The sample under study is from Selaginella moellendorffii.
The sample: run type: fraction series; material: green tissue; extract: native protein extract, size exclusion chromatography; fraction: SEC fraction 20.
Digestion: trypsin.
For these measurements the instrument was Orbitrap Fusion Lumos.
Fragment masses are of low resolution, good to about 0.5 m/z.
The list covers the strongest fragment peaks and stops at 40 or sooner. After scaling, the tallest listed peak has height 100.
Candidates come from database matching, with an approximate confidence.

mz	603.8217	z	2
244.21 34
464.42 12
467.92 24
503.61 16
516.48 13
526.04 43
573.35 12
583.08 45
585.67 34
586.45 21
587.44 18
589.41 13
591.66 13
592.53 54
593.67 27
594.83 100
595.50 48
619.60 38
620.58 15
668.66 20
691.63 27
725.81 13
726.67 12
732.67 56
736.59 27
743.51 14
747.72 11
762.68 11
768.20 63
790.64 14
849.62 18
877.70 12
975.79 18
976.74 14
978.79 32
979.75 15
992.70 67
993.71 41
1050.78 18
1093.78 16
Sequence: ITDDAVQVFAK (confident, 99%)
Chemical formula: C54H87N13O18
Calculated mass: 1205.6292 Da
Precursor error: -0.3 ppm
Matched intensity: 36%
Backbone bonds with an ion: 7 of 10
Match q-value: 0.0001
Residues whose order the peaks leave open: V8-K11
Fragment assignments:
y4: 464.42
b5: 516.48
y5: 592.53
y5 isotope: 593.67
p-H2O 2+: 594.83
y6: 691.63
b7: 743.51
y7: 762.68
y8: 877.70
y9: 992.70
y9 isotope: 993.71
y10: 1093.78